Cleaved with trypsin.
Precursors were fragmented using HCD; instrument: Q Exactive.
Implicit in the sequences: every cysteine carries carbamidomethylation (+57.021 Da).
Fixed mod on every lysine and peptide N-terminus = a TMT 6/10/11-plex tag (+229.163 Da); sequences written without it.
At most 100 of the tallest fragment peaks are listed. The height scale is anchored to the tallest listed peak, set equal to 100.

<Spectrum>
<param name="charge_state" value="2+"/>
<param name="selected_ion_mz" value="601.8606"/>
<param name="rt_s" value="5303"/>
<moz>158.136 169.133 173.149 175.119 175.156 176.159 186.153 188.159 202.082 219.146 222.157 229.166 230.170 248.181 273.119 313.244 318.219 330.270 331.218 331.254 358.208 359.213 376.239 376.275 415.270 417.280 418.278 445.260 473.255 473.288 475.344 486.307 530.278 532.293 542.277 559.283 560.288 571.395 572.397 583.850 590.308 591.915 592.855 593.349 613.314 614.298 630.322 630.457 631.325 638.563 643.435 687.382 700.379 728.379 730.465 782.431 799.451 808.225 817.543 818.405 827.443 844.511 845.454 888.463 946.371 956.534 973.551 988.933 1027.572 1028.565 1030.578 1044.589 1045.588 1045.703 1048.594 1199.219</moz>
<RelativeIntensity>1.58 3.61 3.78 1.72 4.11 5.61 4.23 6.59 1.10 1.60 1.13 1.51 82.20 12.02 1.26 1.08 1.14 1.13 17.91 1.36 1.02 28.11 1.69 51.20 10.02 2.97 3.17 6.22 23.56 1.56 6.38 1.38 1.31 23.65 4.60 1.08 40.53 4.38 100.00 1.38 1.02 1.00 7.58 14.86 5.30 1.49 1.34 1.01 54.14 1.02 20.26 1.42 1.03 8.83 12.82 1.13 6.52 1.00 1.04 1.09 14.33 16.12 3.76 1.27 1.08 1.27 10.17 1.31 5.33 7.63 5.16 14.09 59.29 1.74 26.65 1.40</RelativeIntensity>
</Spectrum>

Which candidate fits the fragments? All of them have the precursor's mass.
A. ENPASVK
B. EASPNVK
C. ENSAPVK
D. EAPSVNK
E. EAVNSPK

C, ENSAPVK.

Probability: 99%
Marked peaks: 572.397 [y3], 230.170 [intact tag], 631.325 [b4], 376.275 [y1], 560.288 [b3], 359.213 [b1], 532.293 [a3], 473.255 [b2], 643.435 [y4], 331.218 [a1], 844.511 [y6], 593.349 [precursor-NH3^2], 827.443 [b6], 730.465 [y5], 728.379 [b5], 592.855 [precursor-H2O^2], 799.451 [a6], 475.344 [y2], 445.260 [a2], 613.314 [b4-H2O], 542.277 [b3-H2O], 614.298 [b4-NH3], 273.119 [NSA internal], 202.082 [NS internal], 700.379 [a5]